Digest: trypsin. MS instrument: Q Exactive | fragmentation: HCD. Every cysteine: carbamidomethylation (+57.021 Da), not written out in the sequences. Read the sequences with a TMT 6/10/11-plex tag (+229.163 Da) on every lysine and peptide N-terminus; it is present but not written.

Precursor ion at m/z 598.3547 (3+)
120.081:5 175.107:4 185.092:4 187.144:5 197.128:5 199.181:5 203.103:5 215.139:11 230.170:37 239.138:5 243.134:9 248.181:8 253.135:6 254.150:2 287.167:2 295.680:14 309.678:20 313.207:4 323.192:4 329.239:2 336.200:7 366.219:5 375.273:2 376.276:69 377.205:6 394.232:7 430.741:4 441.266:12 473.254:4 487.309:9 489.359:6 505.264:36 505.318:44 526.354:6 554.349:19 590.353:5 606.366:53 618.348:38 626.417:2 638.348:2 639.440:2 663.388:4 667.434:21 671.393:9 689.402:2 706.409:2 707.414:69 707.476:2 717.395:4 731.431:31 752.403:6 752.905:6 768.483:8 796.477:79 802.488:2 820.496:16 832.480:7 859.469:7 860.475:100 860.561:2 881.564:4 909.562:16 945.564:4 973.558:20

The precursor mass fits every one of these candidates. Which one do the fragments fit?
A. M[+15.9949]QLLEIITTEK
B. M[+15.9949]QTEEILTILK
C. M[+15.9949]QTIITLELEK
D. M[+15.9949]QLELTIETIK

Answer: A

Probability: 0.99
Ions assigned: 175.107: internal TT-28; 185.092: internal TT-18; 187.144: internal IT-28; 197.128: internal IT-18; 203.103: internal TT; 215.139: internal IT; 230.170: intact tag; 243.134: internal LE; 376.276: y1; 377.205: b1; 441.266: b2-64; 487.309: y2-18; 505.264: b2; 505.318: y2; 554.349: b3-64; 590.353: a3; 606.366: y3; 618.348: b3; 667.434: b4-64; 689.402: y4-18; 707.414: y4; 731.431: b4; 796.477: b5-64; 802.488: y5-18; 820.496: y5; 832.480: a5; 860.475: b5; 909.562: b6-64; 945.564: a6; 973.558: b6